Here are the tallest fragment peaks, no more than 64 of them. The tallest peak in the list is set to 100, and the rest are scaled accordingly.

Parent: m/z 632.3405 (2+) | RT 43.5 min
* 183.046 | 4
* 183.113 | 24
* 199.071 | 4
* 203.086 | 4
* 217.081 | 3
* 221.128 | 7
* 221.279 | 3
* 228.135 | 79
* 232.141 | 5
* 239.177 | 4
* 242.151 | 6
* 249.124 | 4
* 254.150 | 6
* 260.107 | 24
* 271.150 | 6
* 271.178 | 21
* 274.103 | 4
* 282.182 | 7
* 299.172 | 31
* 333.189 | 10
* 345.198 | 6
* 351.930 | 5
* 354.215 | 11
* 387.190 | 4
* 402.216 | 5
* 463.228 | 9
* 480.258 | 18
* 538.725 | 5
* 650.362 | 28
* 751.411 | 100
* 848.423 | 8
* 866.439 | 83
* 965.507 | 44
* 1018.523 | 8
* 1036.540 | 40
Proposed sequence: GAVAVDTGIFTGR
Posterior probability: 99%
Next best: none close
Elemental formula: C55H90N16O18
Calculated mass: 1262.6619 Da
Share of listed intensity explained: 81%
Cleavages seen: 8 of 12
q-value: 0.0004
Specificity: one end was not made by the enzyme
Matched peaks: {"y2": 232.141, "y3": 333.189, "y4": 480.258, "y6": 650.362, "y7": 751.411, "y8": 866.439, "y9": 965.507, "y10": 1036.540, "b3": 228.135, "b4": 299.172, "y4-NH3": 463.228, "y8-H2O": 848.423, "a4": 271.178, "DT-H2O internal": 199.071, "DT internal": 217.081, "FT-CO internal": 221.128, "AVA internal": 242.151, "FT internal": 249.124, "DTG internal": 274.103, "AVDT internal": 387.190}

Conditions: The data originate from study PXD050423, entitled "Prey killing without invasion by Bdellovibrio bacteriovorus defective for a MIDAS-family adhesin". Sample conditions: organism: Escherichia coli prey with Bdellovibrio bacteriovorus predator; strain: B. bacteriovorus HD100 Δbd0875 on E. coli S17-1; material: empty bdelloplasts enriched by Percoll gradient; genotype: predator deletion of bd0875 (MIDAS adhesin). Peptides were generated by digestion with trypsin. Acquisition: HCD on Q Exactive.